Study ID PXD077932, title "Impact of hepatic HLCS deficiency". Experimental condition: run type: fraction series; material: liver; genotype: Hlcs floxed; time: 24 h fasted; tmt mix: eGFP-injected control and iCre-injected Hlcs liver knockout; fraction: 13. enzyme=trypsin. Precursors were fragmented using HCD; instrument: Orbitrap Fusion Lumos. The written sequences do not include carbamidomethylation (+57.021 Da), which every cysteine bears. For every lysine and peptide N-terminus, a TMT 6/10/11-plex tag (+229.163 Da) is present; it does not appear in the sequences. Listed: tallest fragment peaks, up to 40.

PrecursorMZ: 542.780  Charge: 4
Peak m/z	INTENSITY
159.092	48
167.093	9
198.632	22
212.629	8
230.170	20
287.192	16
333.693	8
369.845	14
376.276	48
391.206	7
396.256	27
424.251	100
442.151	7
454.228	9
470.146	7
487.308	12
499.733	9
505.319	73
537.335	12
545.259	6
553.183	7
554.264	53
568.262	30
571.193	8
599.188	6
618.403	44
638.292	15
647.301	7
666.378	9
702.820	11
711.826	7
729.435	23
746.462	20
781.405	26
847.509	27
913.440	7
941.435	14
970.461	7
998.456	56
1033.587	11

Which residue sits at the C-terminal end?
K, lysine.

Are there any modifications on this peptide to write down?
Negative.

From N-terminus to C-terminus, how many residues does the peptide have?
The peptide is 14 residues long.

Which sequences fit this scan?
GHIEDCGHWTQIEK (prob. 99%)

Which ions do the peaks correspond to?
mz,ion
159.092,imm. W
212.629,b2++
230.170,intact tag
287.192,b1
333.693,b4++
376.276,y1
391.206,b5++
396.256,a2
424.251,b2
470.146,internal-DCGH
487.308,y2-H2O
499.733,b7++
505.319,y2
537.335,b3
568.262,b8++
618.403,y3
666.378,b4
702.820,b10-H2O++
711.826,b10++
729.435,y4-NH3
746.462,y4
781.405,b5
847.509,y5
913.440,a6
941.435,b6
970.461,a7
998.456,b7
1033.587,y6

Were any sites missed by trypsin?
Missed cleavages: none.

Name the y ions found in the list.
y1, y2, y3, y4, y5 and y6.

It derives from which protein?
Bifunctional epoxide hydrolase 2 (Ephx2, P34914), residues 516 to 529.